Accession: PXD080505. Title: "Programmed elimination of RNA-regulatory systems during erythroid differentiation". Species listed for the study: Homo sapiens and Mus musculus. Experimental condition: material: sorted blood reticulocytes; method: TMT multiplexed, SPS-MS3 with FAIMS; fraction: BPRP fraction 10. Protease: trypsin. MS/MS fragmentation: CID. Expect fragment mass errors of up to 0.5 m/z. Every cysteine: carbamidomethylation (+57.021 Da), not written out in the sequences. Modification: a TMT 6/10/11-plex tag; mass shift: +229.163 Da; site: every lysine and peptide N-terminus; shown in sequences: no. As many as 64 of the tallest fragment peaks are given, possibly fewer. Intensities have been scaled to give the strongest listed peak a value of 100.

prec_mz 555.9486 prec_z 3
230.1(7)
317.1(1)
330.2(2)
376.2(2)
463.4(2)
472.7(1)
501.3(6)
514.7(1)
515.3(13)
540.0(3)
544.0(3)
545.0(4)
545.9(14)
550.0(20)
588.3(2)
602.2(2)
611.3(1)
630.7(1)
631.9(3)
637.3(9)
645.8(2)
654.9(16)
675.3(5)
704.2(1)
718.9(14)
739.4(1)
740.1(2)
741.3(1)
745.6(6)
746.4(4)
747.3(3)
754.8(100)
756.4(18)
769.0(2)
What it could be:
1. SSSSGSVGESSSK plus a sodium ion in place of a proton (+21.982 Da), site not determined: low, 40%
Peak annotations:
* 637.3 = y4
* 545.0 = y9 2+
* 588.3 = y10 2+ +S
* 631.9 = y11 2+ +S
* 675.3 = y12 2+ +S
* 515.3 = b9 2+